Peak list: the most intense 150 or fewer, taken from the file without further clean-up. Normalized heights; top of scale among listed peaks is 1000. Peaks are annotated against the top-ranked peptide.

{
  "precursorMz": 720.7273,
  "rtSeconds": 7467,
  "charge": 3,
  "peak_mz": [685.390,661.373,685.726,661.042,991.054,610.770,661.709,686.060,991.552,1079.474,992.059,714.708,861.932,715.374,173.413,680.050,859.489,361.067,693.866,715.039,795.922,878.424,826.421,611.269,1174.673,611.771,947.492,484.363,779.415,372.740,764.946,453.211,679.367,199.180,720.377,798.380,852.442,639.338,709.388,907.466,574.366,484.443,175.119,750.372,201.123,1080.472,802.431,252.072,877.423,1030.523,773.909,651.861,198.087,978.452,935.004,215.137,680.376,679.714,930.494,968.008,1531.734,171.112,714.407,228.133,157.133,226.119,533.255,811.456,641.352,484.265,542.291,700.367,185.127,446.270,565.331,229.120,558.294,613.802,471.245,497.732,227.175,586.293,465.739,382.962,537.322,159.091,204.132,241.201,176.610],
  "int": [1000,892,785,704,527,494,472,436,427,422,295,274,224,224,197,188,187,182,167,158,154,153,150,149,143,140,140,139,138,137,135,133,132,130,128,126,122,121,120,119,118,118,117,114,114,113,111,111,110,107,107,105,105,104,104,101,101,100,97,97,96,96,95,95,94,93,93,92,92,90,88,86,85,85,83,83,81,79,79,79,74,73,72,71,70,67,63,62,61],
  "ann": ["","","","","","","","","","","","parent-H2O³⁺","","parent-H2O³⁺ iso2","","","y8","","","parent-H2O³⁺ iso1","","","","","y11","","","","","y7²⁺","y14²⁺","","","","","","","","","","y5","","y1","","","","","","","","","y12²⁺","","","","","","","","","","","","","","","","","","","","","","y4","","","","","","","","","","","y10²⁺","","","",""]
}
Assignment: [Acetyl]-M[Oxidation]ISNQILQTTLDGLKGITR
Chance of being right: 90%
Modified residues: acetylation on the N-terminus and oxidation on M1
Molecular formula: C92H162N26O31S
Intensity explained: 11%
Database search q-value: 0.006
Protein match: PucR family transcriptional regulator (CLOSTASPAR_02610, C0D029)
Taxon: [Clostridium] asparagiforme
Measured neutral mass: 2159.160 Da

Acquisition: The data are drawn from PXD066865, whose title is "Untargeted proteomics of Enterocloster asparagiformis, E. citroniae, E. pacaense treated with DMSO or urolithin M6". Sample conditions: material: cell lysate; treatment: vehicle (DMSO); time: 4 h. The proteins were cleaved with trypsin. Run on Orbitrap Fusion.